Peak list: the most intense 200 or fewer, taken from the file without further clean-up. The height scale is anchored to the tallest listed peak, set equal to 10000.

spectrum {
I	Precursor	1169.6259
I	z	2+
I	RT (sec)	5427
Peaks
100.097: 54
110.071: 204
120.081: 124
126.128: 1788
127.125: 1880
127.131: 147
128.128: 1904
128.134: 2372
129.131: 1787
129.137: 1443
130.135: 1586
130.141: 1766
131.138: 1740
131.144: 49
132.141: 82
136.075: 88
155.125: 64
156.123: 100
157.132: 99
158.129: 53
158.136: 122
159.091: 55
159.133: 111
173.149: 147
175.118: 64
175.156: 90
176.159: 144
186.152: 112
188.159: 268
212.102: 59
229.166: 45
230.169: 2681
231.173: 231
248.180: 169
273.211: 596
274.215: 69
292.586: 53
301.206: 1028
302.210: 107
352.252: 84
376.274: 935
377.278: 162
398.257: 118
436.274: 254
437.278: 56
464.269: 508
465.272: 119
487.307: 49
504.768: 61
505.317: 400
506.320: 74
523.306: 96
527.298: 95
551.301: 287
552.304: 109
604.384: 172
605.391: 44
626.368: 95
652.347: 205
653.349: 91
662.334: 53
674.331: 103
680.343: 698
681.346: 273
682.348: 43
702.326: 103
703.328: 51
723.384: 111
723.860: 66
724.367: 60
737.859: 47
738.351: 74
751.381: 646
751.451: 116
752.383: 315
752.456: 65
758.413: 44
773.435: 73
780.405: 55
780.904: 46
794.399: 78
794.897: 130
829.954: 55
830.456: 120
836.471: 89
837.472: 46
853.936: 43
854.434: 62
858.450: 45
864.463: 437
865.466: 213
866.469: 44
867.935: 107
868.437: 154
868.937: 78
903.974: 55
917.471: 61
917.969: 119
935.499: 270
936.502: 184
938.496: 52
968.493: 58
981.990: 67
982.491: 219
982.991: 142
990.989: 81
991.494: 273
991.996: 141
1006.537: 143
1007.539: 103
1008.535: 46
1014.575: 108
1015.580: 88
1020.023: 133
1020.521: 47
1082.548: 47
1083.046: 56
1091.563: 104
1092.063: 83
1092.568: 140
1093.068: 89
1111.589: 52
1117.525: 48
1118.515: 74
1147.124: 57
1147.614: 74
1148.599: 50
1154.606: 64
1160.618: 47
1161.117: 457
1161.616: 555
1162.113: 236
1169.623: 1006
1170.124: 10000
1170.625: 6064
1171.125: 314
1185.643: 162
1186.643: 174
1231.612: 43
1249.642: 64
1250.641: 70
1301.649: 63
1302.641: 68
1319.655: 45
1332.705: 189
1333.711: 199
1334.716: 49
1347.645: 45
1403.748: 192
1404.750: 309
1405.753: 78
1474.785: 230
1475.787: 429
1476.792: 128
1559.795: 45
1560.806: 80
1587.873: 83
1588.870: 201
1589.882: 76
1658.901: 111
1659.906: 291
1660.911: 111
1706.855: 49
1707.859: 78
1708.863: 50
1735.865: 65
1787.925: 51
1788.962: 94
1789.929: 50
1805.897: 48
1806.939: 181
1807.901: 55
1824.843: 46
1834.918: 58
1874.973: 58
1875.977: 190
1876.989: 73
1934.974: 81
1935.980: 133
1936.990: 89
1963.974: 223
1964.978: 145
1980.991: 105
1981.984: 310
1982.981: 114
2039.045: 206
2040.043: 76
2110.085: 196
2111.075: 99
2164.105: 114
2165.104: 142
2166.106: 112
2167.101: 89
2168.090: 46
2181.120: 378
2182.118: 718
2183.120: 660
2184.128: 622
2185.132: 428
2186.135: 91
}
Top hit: (+229.16)-AYSEALAAFGNGALFVEK(+229.16), carrying a sodium ion in place of a proton (+21.982 Da) at an undetermined site
Confidence: 90%
Not ruled out: -
Measured neutral mass: 2337.237 Da
Assigned peaks: 376.274 y1, 527.298 y2, 626.368 y3, 773.435 y4, 1014.575 y7, 1185.643 y9, 1332.705 y10, 1403.748 y11, 1474.785 y12, 1587.873 y13, 1658.901 y14, 829.954 y14++, 1874.973 y16, 301.206 b1, 464.269 b2, 551.301 b3, 680.343 b4, 751.381 b5, 864.463 b6, 935.499 b7, 1006.537 b8, 1111.589 y8-NH3, 662.334 b4-H2O, 273.211 a1, 436.274 a2, 523.306 a3, 652.347 a4, 723.384 a5, 836.471 a6, 1160.618 precursor-H2O++, 1161.117 precursor-NH3++, 1169.623 precursor++, 120.081 immonium F, 136.075 immonium Y, 230.169 tag ion, 126.128 tag reporter, 127.125 tag reporter, 127.131 tag reporter, 128.128 tag reporter, 128.134 tag reporter, 129.131 tag reporter, 129.137 tag reporter, 130.135 tag reporter, 130.141 tag reporter, 131.138 tag reporter, 131.144 tag reporter, 132.141 tag reporter isotope, 231.173 tag ion isotope, 274.215 a1 isotope, 302.210 b1 isotope, 377.278 y1 isotope, 437.278 a2 isotope, 465.272 b2 isotope, 552.304 b3 isotope, 653.349 a4 isotope, 681.346 b4 isotope, 682.348 b4 2nd isotope, 752.383 b5 isotope, 837.472 a6 isotope, 865.466 b6 isotope, 866.469 b6 2nd isotope, 936.502 b7 isotope, 1007.539 b8 isotope, 1008.535 b8 2nd isotope, 1015.580 y7 isotope, 1161.616 precursor-NH3++ isotope, 1162.113 precursor-NH3++ 2nd isotope, 1186.643 y9 isotope, 1333.711 y10 isotope, 1334.716 y10 2nd isotope, 1404.750 y11 isotope, 1405.753 y11 2nd isotope

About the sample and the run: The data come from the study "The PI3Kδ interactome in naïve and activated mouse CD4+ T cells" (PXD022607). The sample was obtained from Mus musculus. Sample details: material: CD4+ T cell blasts; extract: streptavidin affinity purification; mixed: p110δ-AviTag vs control pull-down, unstimulated vs TCR-stimulated. The protein sample was treated with trypsin for digestion. Spectra were recorded on Q Exactive Plus using HCD fragmentation.